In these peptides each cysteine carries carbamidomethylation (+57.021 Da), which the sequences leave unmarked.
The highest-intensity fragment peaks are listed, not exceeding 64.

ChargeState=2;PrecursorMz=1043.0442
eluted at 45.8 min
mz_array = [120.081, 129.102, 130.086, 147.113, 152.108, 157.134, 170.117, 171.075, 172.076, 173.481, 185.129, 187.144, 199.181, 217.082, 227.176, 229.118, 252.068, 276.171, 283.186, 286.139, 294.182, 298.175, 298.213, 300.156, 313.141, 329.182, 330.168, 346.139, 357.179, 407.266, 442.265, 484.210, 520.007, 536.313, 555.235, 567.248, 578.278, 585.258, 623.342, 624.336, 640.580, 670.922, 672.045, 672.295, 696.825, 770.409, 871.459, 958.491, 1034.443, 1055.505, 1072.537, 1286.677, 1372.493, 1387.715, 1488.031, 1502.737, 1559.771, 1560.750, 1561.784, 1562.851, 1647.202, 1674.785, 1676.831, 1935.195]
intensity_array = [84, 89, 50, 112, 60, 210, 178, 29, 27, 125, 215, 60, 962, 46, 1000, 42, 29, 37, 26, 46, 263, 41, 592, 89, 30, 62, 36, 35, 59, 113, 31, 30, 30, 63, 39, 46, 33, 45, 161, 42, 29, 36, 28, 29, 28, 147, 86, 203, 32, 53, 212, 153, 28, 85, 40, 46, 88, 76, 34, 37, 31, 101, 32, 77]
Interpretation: IIALDGDTK[+86.0368]NSTFSELFK
ID confidence: high, 90%
Modifications: hydroxyisobutyrylation on K9
Theoretical neutral mass: 2084.0678 Da
Precursor error: +2.9 ppm
Cleavages seen: 16 of 17
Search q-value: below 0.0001
Taxon: Mus musculus
Stretches of unproven order: none
Fragment annotation:
147.113 y1 +K
294.182 y2 +F
407.266 y3 +L
536.313 y4 +E
623.342 y5 +S
770.409 y6 +F
871.459 y7 +T
958.491 y8 +S
1072.537 y9 +N
1286.677 y10 +K[+86.0368]
1387.715 y11 +T
1502.737 y12 +D
1559.771 y13 +G
1674.785 y14 +D
227.176 b2 +II
298.213 b3 +A
129.102 y1-H2O
130.086 y1-NH3
276.171 y2-H2O
1055.505 y9-NH3
199.181 a2
157.134 internal-IA-CO
185.129 internal-IA
217.082 internal-DT
229.118 internal-LD
286.139 internal-LDG
300.156 internal-ALD
329.182 internal-K[+86.0368]N
330.168 internal-SEL
357.179 internal-ALDG
120.081 immonium F

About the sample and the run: Sample species: Mus musculus. The proteins underwent trypsin digestion. The peptide ions were fragmented by HCD; the mass spectrometer was Q Exactive Plus.